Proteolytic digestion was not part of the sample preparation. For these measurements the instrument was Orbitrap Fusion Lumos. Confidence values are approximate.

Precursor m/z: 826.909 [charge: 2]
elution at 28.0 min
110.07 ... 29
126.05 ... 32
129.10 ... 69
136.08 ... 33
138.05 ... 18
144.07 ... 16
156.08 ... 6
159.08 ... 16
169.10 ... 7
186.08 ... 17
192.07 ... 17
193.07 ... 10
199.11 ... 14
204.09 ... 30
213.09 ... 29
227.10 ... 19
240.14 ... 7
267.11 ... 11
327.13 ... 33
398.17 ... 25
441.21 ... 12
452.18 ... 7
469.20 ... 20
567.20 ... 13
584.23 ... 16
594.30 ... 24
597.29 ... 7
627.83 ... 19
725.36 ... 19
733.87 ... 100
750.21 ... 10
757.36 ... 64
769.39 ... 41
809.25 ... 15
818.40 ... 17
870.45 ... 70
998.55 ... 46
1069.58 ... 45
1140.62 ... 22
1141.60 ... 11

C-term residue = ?
That is alanine (A).

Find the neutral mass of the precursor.
Computed: 1651.803 Da. Method: (m/z − 1.00728) × 2.

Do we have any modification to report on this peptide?
No, there is none to report.

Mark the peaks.
136.08 imm Y | 159.08 a2 | 169.10 internal AP | 213.09 internal PD | 327.13 internal PDN | 398.17 internal APDN | 469.20 internal PDNAA | 567.20 b6-NH3 | 584.23 b6 | 594.30 y5 | 597.29 internal PDNAAK | 627.83 y11²⁺ | 725.36 y13-NH3²⁺ | 733.87 y13²⁺ | 757.36 y6 | 769.39 y14²⁺ | 818.40 parent-NH3²⁺ | 870.45 y7 | 998.55 y8 | 1069.58 y9 | 1140.62 y10

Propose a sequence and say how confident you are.
1. DAPDNAAKLYANRYA (0.99)

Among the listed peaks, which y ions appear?
y5, y6, y7, y8, y9, y10, y11, y13 and y14.

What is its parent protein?
Uncharacterized protein LOC103518490 (LOC103518490, A0A3Q0JG74), residues 479 to 493.

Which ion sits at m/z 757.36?
mz=757.36; ion=y6; description=the last 6 residues (YANRYA), charge 1+

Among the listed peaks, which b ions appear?
b6.